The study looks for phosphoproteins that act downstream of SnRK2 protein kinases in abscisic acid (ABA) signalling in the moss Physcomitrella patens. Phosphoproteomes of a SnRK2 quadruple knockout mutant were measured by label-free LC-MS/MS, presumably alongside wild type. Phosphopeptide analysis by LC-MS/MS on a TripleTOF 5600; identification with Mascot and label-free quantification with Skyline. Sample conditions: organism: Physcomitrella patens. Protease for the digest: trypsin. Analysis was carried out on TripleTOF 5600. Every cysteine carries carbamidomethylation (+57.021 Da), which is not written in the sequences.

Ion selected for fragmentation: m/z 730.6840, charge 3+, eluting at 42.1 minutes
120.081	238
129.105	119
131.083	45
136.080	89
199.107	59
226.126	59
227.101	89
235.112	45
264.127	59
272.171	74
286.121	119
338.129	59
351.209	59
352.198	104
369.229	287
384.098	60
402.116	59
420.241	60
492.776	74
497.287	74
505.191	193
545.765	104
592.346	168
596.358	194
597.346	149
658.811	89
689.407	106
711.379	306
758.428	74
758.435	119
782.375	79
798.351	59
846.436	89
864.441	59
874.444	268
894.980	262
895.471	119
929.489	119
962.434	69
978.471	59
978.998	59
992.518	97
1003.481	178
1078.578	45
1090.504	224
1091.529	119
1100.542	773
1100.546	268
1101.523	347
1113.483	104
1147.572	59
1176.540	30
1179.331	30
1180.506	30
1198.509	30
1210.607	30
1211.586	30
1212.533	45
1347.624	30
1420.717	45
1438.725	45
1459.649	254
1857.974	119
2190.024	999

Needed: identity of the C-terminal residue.
It is arginine (R).

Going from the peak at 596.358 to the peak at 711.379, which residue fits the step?
gap=115.021; residue=aspartate (D); residue mass=115.027

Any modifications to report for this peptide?
Yes, report phosphorylation on S3.

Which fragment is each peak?
272.17 [y2+], 369.23 [y3+], 497.29 [y4+], 596.36 [y5+], 711.38 [y6+], 874.44 [y7+], 1003.48 [y8+], 1100.54 [y9+], 1438.73 [y12+], 846.44 [y14++], 894.98 [y15++], 978.47 [y16++], 235.11 [b2+], 962.43 [b8+], 1090.50 [b9+], 545.77 [b9++], 658.81 [b11++], 352.20 [y3-NH3+], 1210.61 [y10-H2O+], 1211.59 [y10-NH3+], 1420.72 [y12-H2O+], 1857.97 [y16-H3PO4+], 929.49 [y16-H3PO4++], 384.10 [b3-H2O+], 992.52 [b9-H3PO4+], 199.11 [int(PE-CO)], 227.10 [int(PE)], 505.19 [int(PEYD)], 689.41 [int(PPRPLQ)], 120.08 [Imm-F]

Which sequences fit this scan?
FSS[Phospho]PPRPLQPEYDVQPPR
Probability correct: 99%
Competing matches: none in contention

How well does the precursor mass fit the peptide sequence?
Compared with the calculated m/z (730.6842), the error amounts to -0.2 ppm.